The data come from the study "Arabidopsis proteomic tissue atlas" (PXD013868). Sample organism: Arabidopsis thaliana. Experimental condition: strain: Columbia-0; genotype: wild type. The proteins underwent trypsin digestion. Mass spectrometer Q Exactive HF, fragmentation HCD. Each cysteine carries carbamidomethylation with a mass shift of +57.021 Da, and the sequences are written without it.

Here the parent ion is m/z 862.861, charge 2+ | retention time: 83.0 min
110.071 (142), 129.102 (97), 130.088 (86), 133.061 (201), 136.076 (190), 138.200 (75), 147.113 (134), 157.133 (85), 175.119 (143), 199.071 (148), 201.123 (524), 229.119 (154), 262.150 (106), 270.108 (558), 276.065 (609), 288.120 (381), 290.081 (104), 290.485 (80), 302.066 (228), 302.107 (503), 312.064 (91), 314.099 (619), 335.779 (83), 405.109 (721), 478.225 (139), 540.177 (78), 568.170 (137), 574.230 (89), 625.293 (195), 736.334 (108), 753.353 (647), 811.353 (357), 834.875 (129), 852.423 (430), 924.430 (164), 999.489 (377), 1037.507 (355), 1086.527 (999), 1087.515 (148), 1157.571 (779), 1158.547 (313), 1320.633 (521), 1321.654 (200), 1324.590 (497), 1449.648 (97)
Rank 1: DCEYASFVQFSESR
Estimated probability: 99%
Molecular formula: C74H105N19O27S
Intensity explained: 50%
Bond coverage: 11 of 13
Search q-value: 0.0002
Precursor neutral mass: 1723.707 Da
Order not shown by the fragments: D1-C2, S11-E12
Annotation: [(136.08, "immonium Y"), (175.12, "y1"), (262.15, "y2"), (276.07, "b2"), (290.08, "int. CE"), (405.11, "b3"), (478.23, "y4"), (540.18, "a4"), (568.17, "b4"), (625.29, "y5"), (736.33, "y6-NH3"), (753.35, "y6"), (852.42, "y7"), (999.49, "y8"), (1086.53, "y9"), (1157.57, "y10"), (1320.63, "y11"), (1449.65, "y12")]